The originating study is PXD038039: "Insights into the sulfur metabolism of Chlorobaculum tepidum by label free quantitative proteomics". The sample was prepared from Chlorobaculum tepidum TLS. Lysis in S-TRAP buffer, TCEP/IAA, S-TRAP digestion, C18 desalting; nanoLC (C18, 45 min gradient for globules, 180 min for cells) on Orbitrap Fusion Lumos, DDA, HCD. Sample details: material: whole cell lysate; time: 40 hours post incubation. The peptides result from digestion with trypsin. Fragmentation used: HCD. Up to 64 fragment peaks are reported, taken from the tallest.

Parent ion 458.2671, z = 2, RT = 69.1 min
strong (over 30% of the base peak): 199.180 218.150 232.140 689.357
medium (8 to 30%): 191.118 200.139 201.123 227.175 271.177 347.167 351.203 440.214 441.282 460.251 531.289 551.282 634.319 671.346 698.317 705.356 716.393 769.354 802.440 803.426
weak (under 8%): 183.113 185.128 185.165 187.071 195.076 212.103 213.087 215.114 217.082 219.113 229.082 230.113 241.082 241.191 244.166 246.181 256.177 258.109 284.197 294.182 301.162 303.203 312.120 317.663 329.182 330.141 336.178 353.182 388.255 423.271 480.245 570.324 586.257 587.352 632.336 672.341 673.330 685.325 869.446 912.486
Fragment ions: 185.128 [int(AL)], 199.180 [a2], 212.103 [int(GTA-18)], 215.114 [y2-17], 227.175 [b2], 230.113 [int(GTA)], 232.140 [y2], 284.197 [b3], 330.141 [y3-17], 336.178 [y7-18^2], 347.167 [y3], 460.251 [y4], 531.289 [y5], 632.336 [y6], 671.346 [y7-18], 689.357 [y7], 802.440 [y8]
Likeliest peptide: IIGTALN(+0.98)GR
Match confidence: 0.99
Modifications: deamidation on N7
Molecular formula: C39H70N12O13
Calculated mass: 914.5185 Da
Precursor error: +1.2 ppm
Matched intensity: 52%
Backbone bonds with an ion: 7 of 8
Precursor neutral mass: 914.520 Da
Residues whose order the peaks leave open: G8-R9